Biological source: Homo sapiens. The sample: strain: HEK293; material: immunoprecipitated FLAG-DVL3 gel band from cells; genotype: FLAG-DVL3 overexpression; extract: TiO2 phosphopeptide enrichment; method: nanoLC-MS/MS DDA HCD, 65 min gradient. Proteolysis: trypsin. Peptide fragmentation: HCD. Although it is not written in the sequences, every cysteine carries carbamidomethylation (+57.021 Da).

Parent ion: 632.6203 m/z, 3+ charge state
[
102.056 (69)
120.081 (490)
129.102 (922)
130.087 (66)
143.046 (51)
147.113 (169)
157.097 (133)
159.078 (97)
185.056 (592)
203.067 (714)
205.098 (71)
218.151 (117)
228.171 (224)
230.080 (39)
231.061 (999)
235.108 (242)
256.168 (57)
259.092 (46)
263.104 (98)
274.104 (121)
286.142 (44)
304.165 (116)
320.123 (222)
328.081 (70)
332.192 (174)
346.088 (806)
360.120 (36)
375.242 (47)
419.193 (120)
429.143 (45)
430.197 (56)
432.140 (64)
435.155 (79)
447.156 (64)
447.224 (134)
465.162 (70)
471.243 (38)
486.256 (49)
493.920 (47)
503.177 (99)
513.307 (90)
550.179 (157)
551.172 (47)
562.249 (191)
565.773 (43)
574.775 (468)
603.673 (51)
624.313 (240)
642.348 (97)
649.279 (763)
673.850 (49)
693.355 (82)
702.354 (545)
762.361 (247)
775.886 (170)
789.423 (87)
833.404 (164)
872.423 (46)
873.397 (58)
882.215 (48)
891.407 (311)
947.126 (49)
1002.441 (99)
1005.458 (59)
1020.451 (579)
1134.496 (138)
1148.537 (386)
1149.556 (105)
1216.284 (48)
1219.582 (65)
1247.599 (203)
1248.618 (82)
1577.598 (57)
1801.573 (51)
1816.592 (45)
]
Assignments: 231.061 [b2], 129.102 [y1-H2O], 346.088 [b3], 649.279 [y6], 203.067 [a2], 1020.451 [y9], 702.354 [y13 2+], 120.081 [imm F], 574.775 [y10 2+], 1148.537 [y10], 891.407 [y8], 762.361 [y7], 235.108 [int. DF-CO], 624.313 [y11 2+], 228.171 [int. VK], 320.123 [int. DFG], 562.249 [y5], 332.192 [y3], 775.886 [y14 2+], 147.113 [y1], 833.404 [y15 2+], 550.179 [b5], 1134.496 [b10], 447.224 [y4], 157.097 [int. GV], 419.193 [int. DFGV], 218.151 [y2], 304.165 [int. FGV], 1002.441 [y9-H2O], 263.104 [int. DF], 693.355 [y13-H2O 2+], 205.098 [int. FG], 328.081 [b3-H2O], 102.056 [imm E], 130.087 [y1-NH3], 432.140 [int. SDDN], 1005.458 [b9], 873.397 [y8-H2O], 256.168 [int. GVV], 430.197 [y4-NH3], 673.850 [y12 2+], 486.256 [int. VKEE], 259.092 [int. EE], 565.773 [y10-H2O 2+]
Match: DDDFGVVKEEISDDNAK (confidence 0.99)
Mods: none; Bond coverage: 15 of 16; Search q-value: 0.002; Protein's organism: Homo sapiens; Precursor neutral mass: 1894.839 Da; Cleavage: one end was not made by the enzyme; Stretches of unproven order: none